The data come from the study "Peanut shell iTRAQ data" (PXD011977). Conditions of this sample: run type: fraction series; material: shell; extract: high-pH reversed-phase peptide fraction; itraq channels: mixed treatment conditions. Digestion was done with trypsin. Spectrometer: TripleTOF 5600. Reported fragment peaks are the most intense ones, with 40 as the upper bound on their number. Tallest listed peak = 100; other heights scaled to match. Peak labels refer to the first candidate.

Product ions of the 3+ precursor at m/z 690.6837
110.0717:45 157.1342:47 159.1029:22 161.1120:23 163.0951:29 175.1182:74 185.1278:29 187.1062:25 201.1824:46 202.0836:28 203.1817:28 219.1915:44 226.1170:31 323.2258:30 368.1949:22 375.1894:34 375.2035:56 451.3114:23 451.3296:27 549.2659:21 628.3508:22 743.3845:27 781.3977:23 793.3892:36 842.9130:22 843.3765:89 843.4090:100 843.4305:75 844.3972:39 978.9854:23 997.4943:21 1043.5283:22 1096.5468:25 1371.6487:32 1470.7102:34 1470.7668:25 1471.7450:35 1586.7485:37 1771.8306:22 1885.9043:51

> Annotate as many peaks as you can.
157.1342 a2, 175.1182 y1, 185.1278 b2, 187.1062 internal SV, 202.0836 internal NS, 226.1170 internal PQ, 368.1949 b4-H2O, 375.2035 y3, 793.3892 y14^2, 842.9130 y15^2, 843.4090 y7, 843.4305 b9, 978.9854 y18^2, 1371.6487 y12, 1470.7102 y13, 1771.8306 y16, 1885.9043 y17

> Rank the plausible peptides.
LANSVDVGSLRDPQQDAER
Confidence: 99%

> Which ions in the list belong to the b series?
b2 and b9.

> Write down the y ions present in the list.
y1, y3, y7, y12, y13, y14, y15, y16, y17 and y18.

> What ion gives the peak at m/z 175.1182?
The ion y1 gives the peak at m/z 175.1182; it corresponds to the last residue (R), charge 1+.